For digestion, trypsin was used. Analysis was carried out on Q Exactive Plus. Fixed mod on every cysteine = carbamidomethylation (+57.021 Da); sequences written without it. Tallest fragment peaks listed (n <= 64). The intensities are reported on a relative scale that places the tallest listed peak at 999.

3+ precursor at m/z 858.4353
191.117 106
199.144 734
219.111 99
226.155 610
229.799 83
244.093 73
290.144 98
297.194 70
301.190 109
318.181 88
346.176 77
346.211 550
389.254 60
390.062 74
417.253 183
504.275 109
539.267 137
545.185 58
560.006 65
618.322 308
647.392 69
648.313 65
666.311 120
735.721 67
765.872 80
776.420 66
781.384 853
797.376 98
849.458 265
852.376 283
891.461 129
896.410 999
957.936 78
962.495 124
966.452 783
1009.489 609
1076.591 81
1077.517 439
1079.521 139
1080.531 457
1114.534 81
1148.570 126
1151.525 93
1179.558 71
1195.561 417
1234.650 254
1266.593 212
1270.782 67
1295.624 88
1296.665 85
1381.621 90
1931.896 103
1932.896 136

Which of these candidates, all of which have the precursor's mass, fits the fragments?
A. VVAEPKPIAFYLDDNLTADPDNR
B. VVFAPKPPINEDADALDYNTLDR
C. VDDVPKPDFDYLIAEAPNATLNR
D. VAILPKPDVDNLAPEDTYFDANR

Result: B, VVFAPKPPINEDADALDYNTLDR. For the b and y ions, the match counts are 1 for A, 16 for B, 0 for C and 0 for D.

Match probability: 99%
Peak assignments:
191.12: int. FA-CO
199.14: b2
219.11: int. FA
226.16: int. PK
244.09: int. NE
290.14: y2
297.19: int. APK
318.18: int. VFA
346.21: b3
389.25: a4
417.25: b4
504.28: y4
618.32: y5
666.31: int. PPINED
781.38: y6
896.41: y7
957.94: y17-NH3(2+)
966.45: y17(2+)
1009.49: y8
1077.52: b20-NH3(2+)
1080.53: y9
1114.53: y20(2+)
1179.56: y21-NH3(2+)
1195.56: y10
1266.59: y11
1381.62: y12
1931.90: y17
1932.90: y17+i